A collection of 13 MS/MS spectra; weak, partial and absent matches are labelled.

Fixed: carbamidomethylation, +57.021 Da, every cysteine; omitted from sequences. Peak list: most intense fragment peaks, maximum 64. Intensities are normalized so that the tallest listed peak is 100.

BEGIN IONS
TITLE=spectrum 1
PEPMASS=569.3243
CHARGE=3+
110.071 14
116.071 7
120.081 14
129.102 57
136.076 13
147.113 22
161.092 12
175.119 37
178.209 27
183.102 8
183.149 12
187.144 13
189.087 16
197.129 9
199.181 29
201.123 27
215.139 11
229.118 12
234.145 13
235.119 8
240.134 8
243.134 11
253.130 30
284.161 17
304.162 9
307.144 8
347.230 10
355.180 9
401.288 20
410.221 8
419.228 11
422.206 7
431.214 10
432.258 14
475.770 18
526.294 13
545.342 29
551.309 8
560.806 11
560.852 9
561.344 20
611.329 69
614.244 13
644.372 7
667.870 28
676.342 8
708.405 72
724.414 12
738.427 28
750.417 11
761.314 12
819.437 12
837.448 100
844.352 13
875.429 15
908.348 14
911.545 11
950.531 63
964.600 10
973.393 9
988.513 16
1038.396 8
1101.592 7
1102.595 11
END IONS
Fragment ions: {"175.119": "y1", "304.162": "y2", "432.258": "y3", "545.342": "y4", "708.405": "y5", "837.448": "y6", "419.228": "y6++", "950.531": "y7", "475.770": "y7++", "526.294": "y8++", "819.437": "y6-H2O", "410.221": "y6-H2O++", "560.806": "y9-H2O++", "431.214": "internal-STIE", "136.076": "Imm-Y"}
ID: (+42.01)-IRAALSTIEYLKER via the M+1 peak 0.99

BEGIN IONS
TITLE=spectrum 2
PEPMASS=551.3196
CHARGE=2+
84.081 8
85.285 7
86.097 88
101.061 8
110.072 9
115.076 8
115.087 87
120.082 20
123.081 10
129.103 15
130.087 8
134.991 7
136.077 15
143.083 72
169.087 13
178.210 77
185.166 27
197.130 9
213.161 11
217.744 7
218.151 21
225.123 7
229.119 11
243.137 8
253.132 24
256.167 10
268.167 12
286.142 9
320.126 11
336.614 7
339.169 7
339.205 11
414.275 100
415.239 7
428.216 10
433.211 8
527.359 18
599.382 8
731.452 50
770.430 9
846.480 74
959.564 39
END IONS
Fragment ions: {"218.151": "y2", "414.275": "y4", "527.359": "y5", "731.452": "y7", "846.480": "y8", "959.564": "y9", "129.103": "y1-H2O", "130.087": "y1-NH3", "197.130": "internal-PV", "229.119": "internal-LD", "268.167": "internal-PVA", "286.142": "internal-LDG", "320.126": "internal-DGF", "415.239": "internal-GFLP", "433.211": "internal-LDGF", "84.081": "Imm-K-NH3", "86.097": "Imm-L/I", "120.082": "Imm-F"}
ID: (+42.01)-VLDGFLPVAK via the M+1 peak 0.90

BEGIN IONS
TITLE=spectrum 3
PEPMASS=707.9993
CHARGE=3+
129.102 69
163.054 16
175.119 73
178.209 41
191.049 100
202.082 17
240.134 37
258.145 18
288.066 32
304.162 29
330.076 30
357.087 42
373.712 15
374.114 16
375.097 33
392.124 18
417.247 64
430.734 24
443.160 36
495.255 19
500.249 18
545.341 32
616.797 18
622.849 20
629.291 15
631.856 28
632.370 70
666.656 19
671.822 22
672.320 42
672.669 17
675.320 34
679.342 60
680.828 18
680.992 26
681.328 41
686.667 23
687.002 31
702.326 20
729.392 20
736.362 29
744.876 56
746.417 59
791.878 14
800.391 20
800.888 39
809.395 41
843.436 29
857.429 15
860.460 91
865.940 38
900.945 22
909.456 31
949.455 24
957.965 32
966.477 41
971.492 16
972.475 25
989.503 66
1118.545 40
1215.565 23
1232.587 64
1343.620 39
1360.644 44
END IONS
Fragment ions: {"175.119": "y1", "304.162": "y2", "417.247": "y3", "545.341": "y4", "632.370": "y5", "746.417": "y6", "373.712": "y6++", "860.460": "y7", "430.734": "y7++", "989.503": "y8", "495.255": "y8++", "1118.545": "y9", "1232.587": "y10", "616.797": "y10++", "1360.644": "y11", "680.828": "y11++", "744.876": "y12++", "809.395": "y13++", "865.940": "y14++", "966.477": "y16++", "729.392": "y6-NH3", "843.436": "y7-NH3", "971.492": "y8-H2O", "972.475": "y8-NH3", "1215.565": "y10-NH3", "1343.620": "y11-NH3", "671.822": "y11-H2O++", "672.320": "y11-NH3++", "736.362": "y12-NH3++", "800.391": "y13-H2O++", "800.888": "y13-NH3++", "857.429": "y14-NH3++", "900.945": "y15-NH3++", "957.965": "y16-NH3++", "202.082": "internal-NS", "240.134": "internal-EK-H2O", "258.145": "internal-EK", "500.249": "internal-EKQN", "681.328": "y11++ iso1"}
ID: (+42.01)-M(+15.99)NSLEKQNEENNSKLER via the M+1 peak 0.60; or (+42.01)-M(+15.99)N(+0.98)SLEKQNEENNSKLER 0.30

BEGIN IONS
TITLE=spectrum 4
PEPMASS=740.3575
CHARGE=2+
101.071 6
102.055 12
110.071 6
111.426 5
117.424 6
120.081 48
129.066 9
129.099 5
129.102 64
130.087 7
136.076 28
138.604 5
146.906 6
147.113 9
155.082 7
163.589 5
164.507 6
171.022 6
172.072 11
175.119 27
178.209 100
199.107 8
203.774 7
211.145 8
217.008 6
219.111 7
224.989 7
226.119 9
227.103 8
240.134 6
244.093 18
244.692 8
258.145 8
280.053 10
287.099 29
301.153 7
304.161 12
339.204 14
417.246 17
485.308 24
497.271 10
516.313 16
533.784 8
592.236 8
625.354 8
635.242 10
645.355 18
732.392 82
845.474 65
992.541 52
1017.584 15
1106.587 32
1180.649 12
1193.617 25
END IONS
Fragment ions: {"175.119": "y1", "304.161": "y2", "417.246": "y3", "516.313": "y4", "645.355": "y5", "732.392": "y6", "845.474": "y7", "992.541": "y8", "1106.587": "y9", "1193.617": "y10", "102.055": "Imm-E", "120.081": "Imm-F"}
ID: (+42.01)-GADSNFLSEVLER via the M+1 peak 0.90

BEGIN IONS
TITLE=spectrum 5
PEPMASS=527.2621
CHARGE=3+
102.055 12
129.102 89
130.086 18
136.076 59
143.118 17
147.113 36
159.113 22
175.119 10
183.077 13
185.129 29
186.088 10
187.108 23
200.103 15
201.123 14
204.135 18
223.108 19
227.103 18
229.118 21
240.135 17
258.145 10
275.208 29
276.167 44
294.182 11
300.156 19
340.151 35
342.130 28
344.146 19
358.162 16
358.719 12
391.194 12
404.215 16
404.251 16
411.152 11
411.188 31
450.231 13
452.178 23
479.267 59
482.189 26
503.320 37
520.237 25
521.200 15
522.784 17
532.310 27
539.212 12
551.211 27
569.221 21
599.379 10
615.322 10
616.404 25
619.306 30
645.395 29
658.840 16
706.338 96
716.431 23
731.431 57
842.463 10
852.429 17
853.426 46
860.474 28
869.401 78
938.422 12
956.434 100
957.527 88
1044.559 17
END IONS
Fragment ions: none made
ID: no peptide assigned

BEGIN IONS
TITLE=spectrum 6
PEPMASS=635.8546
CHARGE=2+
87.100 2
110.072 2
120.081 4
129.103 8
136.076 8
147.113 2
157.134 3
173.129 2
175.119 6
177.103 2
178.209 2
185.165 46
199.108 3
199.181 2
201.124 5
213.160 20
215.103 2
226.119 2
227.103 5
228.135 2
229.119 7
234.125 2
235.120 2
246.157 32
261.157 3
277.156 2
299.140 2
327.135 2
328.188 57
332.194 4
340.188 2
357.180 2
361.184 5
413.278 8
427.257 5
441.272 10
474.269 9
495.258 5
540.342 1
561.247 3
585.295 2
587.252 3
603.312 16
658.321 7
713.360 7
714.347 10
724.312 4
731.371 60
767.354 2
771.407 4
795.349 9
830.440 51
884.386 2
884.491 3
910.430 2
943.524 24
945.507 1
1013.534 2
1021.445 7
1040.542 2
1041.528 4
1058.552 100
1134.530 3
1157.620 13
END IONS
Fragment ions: none made
ID: not identified

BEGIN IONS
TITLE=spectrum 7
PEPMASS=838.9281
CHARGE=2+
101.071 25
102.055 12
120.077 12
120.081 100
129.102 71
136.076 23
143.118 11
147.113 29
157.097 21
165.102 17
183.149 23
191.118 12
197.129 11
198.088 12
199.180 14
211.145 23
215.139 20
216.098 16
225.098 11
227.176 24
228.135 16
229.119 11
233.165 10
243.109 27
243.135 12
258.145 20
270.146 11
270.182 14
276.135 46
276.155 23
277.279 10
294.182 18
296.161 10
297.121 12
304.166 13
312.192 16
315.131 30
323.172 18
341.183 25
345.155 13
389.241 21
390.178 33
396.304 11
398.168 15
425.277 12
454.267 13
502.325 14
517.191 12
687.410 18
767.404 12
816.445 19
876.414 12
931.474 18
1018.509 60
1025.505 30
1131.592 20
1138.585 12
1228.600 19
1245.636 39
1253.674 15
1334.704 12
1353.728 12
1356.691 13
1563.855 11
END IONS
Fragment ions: {"147.113": "y1", "276.155": "y2", "389.241": "y3", "502.325": "y4", "687.410": "y6", "816.445": "y7", "931.474": "y8", "1018.509": "y9", "1131.592": "y10", "1245.636": "y11", "129.102": "y1-H2O", "258.145": "y2-H2O", "1228.600": "y11-NH3", "297.121": "internal-EAN-H2O", "315.131": "internal-EAN", "390.178": "internal-FQN", "101.071": "Imm-Q", "102.055": "Imm-E", "120.081": "Imm-F"}
ID: (+42.01)-IFQNLSDEANLIEK via the M+1 peak 0.85

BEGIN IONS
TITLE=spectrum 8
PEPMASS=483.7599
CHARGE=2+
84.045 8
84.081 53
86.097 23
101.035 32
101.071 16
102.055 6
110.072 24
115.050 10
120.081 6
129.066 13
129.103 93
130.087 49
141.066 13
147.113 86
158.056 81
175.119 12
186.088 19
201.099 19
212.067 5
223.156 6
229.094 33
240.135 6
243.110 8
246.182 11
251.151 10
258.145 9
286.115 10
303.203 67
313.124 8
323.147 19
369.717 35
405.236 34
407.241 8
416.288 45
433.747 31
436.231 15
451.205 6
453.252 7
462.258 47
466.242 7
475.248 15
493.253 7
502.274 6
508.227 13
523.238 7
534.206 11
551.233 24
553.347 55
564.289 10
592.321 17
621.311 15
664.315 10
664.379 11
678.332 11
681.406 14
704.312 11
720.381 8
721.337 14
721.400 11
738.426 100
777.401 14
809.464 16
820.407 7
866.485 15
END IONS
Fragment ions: {"147.113": "y1", "246.182": "y2", "303.203": "y3", "416.288": "y4", "553.347": "y5", "681.406": "y6", "738.426": "y7", "369.717": "y7++", "809.464": "y8", "405.236": "y8++", "866.485": "y9", "433.747": "y9++", "129.103": "y1-H2O", "130.087": "y1-NH3", "664.379": "y6-NH3", "721.400": "y7-NH3", "129.066": "a2", "186.088": "internal-GQ", "223.156": "internal-HI-CO", "251.151": "internal-HI", "323.147": "internal-GQH", "407.241": "internal-HIGV", "436.231": "internal-GQHI", "84.045": "Imm-Q-NH3", "84.081": "Imm-K-NH3", "86.097": "Imm-L/I", "101.071": "Imm-Q", "110.072": "Imm-H"}
ID: (+42.01)-GGAGQHIGVK via the M+1 peak 0.90

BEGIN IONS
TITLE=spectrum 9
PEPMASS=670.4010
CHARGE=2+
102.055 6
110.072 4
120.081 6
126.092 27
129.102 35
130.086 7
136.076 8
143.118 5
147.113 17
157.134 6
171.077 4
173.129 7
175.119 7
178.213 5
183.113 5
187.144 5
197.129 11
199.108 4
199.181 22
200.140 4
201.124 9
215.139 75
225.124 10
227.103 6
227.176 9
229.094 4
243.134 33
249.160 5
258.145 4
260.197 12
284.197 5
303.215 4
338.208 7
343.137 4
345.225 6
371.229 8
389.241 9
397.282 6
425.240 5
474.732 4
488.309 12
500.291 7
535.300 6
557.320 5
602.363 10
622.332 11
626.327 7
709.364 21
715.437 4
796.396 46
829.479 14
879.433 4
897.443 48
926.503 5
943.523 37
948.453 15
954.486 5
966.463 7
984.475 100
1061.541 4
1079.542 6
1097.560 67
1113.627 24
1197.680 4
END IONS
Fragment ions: none made
ID: no peptide assigned

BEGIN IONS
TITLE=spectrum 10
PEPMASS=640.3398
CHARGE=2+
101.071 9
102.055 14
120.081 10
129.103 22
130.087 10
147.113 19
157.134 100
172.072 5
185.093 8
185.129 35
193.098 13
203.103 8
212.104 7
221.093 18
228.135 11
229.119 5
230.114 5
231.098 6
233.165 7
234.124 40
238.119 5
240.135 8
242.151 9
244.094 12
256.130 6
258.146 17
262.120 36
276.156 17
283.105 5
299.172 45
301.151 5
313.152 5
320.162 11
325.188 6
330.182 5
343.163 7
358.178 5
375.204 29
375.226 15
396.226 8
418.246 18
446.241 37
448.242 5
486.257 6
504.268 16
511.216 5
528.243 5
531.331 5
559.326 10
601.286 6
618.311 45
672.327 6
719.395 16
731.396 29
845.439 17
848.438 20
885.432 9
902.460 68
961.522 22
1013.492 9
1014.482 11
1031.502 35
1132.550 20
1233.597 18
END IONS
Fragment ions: none made
ID: unassigned

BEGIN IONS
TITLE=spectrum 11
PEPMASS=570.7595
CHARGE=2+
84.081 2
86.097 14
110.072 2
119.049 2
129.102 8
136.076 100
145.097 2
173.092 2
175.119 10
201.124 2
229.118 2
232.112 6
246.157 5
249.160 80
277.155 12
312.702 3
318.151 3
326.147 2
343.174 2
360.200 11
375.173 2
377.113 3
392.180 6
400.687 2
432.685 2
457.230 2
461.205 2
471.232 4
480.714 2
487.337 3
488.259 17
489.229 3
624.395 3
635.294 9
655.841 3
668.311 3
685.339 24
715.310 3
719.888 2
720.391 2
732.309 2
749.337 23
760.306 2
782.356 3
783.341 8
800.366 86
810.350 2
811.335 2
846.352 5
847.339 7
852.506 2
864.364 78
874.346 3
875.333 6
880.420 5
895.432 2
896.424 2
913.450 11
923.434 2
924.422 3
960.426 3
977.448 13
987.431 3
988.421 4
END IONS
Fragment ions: {"175.119": "y1", "246.157": "y2", "360.200": "y3", "488.259": "y4", "635.294": "y5", "318.151": "y5++", "749.337": "y6", "375.173": "y6++", "864.364": "y7", "432.685": "y7++", "977.448": "y8", "489.229": "y8++", "277.155": "b2", "392.180": "b3", "343.174": "y3-NH3", "471.232": "y4-NH3", "685.339": "y6-CH4SO", "732.309": "y6-NH3", "800.366": "y7-CH4SO", "846.352": "y7-H2O", "847.339": "y7-NH3", "400.687": "y7-CH4SO++", "913.450": "y8-CH4SO", "960.426": "y8-NH3", "457.230": "y8-CH4SO++", "480.714": "y8-NH3++", "249.160": "a2", "201.124": "internal-LD-CO", "229.118": "internal-LD", "377.113": "internal-DNM(+15.99)", "86.097": "Imm-L/I", "136.076": "Imm-Y"}
ID: YLDNM(+15.99)QNAR 0.99

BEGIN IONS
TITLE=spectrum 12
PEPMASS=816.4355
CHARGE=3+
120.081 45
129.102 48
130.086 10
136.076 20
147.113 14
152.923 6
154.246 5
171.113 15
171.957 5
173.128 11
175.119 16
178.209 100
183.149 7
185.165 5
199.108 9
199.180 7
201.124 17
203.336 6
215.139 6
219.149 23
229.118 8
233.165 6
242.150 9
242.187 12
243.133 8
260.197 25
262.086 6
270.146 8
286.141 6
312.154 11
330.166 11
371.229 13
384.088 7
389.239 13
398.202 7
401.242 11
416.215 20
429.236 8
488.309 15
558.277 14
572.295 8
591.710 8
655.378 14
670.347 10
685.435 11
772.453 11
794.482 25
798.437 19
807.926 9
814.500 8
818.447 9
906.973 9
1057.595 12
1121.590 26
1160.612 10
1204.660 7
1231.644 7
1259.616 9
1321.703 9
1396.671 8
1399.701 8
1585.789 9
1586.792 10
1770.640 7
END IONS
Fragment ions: none made
ID: no peptide assigned

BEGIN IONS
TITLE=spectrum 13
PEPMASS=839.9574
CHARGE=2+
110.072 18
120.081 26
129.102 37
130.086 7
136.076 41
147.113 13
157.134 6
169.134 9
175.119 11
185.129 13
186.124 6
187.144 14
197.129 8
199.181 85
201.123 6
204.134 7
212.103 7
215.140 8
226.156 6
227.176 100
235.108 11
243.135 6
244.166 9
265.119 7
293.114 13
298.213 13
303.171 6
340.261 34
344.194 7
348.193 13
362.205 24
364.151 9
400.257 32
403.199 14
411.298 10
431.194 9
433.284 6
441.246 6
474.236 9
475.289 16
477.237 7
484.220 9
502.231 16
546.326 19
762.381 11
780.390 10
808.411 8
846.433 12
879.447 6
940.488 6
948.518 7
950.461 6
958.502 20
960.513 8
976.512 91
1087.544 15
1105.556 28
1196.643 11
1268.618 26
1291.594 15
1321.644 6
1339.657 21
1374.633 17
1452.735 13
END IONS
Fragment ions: none made
ID: no reliable match

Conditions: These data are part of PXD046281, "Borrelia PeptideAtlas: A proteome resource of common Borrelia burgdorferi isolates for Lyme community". The sample derives from Borreliella burgdorferi. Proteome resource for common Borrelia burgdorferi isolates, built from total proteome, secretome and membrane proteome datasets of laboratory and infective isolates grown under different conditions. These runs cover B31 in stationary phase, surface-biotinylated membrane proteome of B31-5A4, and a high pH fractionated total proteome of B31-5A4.